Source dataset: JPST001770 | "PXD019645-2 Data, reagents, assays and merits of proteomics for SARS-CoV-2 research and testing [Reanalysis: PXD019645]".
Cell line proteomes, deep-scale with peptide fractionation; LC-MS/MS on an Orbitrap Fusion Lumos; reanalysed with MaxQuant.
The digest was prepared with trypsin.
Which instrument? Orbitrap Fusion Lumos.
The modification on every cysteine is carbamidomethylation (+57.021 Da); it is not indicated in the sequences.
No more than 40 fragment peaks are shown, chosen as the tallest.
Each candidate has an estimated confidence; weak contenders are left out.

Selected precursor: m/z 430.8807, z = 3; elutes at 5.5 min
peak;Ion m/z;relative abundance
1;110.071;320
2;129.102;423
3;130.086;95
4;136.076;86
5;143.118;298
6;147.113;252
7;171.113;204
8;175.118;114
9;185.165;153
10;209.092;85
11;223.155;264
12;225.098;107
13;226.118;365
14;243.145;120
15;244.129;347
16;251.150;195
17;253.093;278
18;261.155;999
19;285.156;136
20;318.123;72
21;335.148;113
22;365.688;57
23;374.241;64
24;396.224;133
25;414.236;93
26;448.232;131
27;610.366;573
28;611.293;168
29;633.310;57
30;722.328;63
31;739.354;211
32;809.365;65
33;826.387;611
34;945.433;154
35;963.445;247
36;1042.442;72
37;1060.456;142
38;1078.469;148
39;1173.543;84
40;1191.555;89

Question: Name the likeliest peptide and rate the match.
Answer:
1. VIDHSQYLCR (confident, 99%)

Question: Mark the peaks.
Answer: 110.071 imm. H | 136.076 imm. Y | 175.118 y1 | 185.165 a2 | 318.123 y2-NH3 | 335.148 y2 | 448.232 y3 | 611.293 y4 | 722.328 y5-NH3 | 739.354 y5 | 809.365 y6-NH3 | 826.387 y6 | 945.433 y7-H2O | 963.445 y7 | 1060.456 y8-H2O | 1078.469 y8 | 1173.543 y9-H2O | 1191.555 y9

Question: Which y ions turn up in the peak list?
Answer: y1, y2, y3, y4, y5, y6, y7, y8 and y9.

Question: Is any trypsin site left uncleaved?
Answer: There are none.